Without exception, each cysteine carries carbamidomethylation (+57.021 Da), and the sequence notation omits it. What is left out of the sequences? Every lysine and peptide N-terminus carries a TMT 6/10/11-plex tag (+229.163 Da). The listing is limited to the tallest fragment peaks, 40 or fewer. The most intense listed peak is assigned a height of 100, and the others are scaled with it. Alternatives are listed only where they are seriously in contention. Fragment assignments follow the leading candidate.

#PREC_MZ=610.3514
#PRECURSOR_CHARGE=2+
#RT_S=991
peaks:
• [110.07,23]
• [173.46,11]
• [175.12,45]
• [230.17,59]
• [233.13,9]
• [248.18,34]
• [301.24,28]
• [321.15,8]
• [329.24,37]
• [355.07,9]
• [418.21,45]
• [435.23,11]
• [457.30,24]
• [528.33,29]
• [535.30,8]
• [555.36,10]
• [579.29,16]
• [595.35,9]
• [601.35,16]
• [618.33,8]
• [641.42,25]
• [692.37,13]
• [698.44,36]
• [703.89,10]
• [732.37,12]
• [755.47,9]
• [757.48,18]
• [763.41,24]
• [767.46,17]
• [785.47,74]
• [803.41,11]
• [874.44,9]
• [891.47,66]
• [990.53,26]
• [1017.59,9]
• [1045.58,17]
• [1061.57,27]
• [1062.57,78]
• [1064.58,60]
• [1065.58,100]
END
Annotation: 175.12 y1+, 230.17 intact tag, 301.24 a1+, 321.15 y2-NH3+, 329.24 b1+, 418.21 y3-NH3+, 435.23 y3+, 457.30 b2+, 528.33 b3+, 579.29 y5+, 601.35 p-H2O++, 641.42 b4+, 692.37 y6+, 698.44 b5+, 757.48 a6+, 763.41 y7+, 767.46 b6-H2O+, 785.47 b6+, 874.44 y8-NH3+, 891.47 y8+, 1017.59 a8+, 1045.58 b8+
Hits:
#1 VQALGSPYR (secure, 99%)
Modified residues: only the fixed ones | Molecular formula: C52[13C]4H91N14[15N]O15 | Theoretical neutral mass: 1218.6924 Da | Error: -3.4 ppm | Share of listed intensity explained: 58% | Bonds covered: 7 of 8 | From protein: V-type proton ATPase catalytic subunit A (CTHT_0027860, G0S792) | Residues: 590-598 | Taxon: Chaetomium thermophilum | Neutral mass: 1218.688 Da

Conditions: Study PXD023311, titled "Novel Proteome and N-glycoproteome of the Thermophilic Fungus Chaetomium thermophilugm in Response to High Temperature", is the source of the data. Species: Thermochaetoides thermophila. Recorded for this sample: strain: CGMCC 3.17990; material: mycelium; medium: CCM medium; time: 3 days growth; temperature: 30, 50 and 55 °C mixed in one TMT set; fraction: 8. Protein cleavage by trypsin. The instrument was Q Exactive Plus, and the fragmentation method was HCD.